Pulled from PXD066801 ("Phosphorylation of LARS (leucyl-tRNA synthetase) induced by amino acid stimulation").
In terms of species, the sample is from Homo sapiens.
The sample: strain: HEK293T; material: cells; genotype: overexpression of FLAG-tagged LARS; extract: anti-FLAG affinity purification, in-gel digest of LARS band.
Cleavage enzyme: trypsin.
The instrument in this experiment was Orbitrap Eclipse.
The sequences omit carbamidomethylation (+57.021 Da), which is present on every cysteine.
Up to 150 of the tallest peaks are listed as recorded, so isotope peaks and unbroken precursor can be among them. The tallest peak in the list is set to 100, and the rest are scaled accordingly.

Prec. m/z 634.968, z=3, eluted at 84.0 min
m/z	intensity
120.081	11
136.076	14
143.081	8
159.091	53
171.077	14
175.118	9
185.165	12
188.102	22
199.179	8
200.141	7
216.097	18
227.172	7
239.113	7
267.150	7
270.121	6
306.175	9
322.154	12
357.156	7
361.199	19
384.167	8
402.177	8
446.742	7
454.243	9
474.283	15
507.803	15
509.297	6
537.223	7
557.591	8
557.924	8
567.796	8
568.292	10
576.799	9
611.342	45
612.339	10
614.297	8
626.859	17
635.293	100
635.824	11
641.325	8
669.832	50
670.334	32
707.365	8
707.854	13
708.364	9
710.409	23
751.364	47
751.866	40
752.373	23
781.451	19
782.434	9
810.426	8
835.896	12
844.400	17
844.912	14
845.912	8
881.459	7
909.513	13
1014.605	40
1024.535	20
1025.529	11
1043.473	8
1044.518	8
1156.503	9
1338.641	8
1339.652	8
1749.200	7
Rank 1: NTWYGEQDQAVHLWR (confidence 99%)
Modifications: none | Calculated mass: 1901.8809 Da | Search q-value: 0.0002 | Neutral mass: 1901.882 Da | Termini: one end was not made by the enzyme | Residues the ladder does not order: N1-T2
Peak identities:
175.12 y1+
361.20 y2+
474.28 y3+
611.34 y4+
306.18 y4++
710.41 y5+
781.45 y6+
909.51 y7+
1024.54 y8+
576.80 y9++
641.33 y10++
1338.64 y11+
669.83 y11++
751.36 y12++
844.40 y13++
216.10 b2+
402.18 b3+
446.74 y7-NH3++
567.80 y9-H2O++
568.29 y9-NH3++
835.90 y13-NH3++
384.17 b3-H2O+
188.10 a2+
136.08 imm Y
159.09 imm W
670.33 y11++ M+1
751.87 y12++ M+1
752.37 y12++ M+2
1025.53 y8+ M+1
1339.65 y11+ M+1